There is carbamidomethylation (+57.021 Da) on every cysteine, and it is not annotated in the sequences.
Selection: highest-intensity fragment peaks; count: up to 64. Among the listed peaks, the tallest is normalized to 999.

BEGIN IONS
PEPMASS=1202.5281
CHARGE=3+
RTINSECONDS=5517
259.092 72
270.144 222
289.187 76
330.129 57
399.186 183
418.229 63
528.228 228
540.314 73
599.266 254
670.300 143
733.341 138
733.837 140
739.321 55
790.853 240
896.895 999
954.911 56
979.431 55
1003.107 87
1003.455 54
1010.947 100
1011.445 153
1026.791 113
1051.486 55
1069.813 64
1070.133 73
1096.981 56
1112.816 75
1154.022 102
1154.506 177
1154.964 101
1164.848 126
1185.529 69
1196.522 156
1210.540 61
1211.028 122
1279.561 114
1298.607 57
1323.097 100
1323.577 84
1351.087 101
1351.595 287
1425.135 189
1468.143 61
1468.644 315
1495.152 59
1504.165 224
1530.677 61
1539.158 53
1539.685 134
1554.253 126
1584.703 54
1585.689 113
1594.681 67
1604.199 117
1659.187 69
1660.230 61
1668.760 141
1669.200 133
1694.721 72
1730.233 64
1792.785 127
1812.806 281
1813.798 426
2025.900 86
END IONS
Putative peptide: unassigned
Observed mass: 3604.562 Da

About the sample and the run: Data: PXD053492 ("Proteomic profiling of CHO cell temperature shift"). Origin (species): Cricetulus griseus. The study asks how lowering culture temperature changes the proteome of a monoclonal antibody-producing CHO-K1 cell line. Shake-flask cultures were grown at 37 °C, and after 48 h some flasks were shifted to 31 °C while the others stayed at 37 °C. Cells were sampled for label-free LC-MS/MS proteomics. The sample: strain: CHO-K1 (monoclonal antibody producing); material: cells; medium: SFM-II; treatment: temperature shift to 31 °C. Cleavage enzyme: trypsin. The peptide ions were fragmented by HCD; the mass spectrometer was Orbitrap Eclipse.